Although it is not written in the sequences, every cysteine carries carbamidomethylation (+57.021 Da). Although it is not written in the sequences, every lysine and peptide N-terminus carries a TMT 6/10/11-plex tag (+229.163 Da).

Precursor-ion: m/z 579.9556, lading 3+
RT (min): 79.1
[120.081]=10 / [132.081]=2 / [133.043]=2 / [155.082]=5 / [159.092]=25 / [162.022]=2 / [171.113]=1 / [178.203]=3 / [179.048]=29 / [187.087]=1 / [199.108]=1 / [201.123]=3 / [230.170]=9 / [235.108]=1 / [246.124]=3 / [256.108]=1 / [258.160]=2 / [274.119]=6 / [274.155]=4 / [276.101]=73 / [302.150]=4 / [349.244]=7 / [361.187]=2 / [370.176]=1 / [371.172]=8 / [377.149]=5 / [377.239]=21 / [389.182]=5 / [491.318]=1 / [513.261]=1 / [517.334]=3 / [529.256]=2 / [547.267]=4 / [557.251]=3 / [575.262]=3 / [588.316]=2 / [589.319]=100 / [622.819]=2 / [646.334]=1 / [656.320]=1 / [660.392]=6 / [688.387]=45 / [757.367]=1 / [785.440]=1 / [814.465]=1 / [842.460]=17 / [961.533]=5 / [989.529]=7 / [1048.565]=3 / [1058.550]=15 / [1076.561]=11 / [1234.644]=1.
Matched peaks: 179.048: y1 | 276.101: y2 | 377.149: y3 | 377.239: b1 | 589.319: b3 | 688.387: b4 | 785.440: b5 | 842.460: b6 | 989.529: b7 | 1076.561: b8 | 1058.550: b8-H2O | 349.244: a1 | 660.392: a4 | 814.465: a6 | 961.533: a7 | 1048.565: a8 | 155.082: int PG | 171.113: int TP-CO | 199.108: int TP | 201.123: int VT | 235.108: int FS | 246.124: int SW-CO | 256.108: int SW-H2O | 274.119: int SW | 302.150: int PGF | 389.182: int PGFS | 575.262: int PGFSW | 120.081: F immonium | 133.043: C(cam) immonium | 159.092: W immonium | 230.170: tag ion
Best match: FPDVPGFSWVTPC
Probability correct: 0.99
Mods: only the fixed ones | Precursor mass error: +0.8 ppm | Explained intensity: 90% | Cleavage: one end was not made by the enzyme | Order not shown by the fragments: P2-D3, W9-V10

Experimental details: Taxonomy: Mus musculus. The sample: run type: fraction series; material: liver; genotype: Hlcs floxed; time: 24 h fasted; tmt mix: eGFP-injected control and iCre-injected Hlcs liver knockout; fraction: 11. Proteolysis: trypsin. Spectra were acquired by HCD fragmentation; the instrument was Orbitrap Fusion Lumos.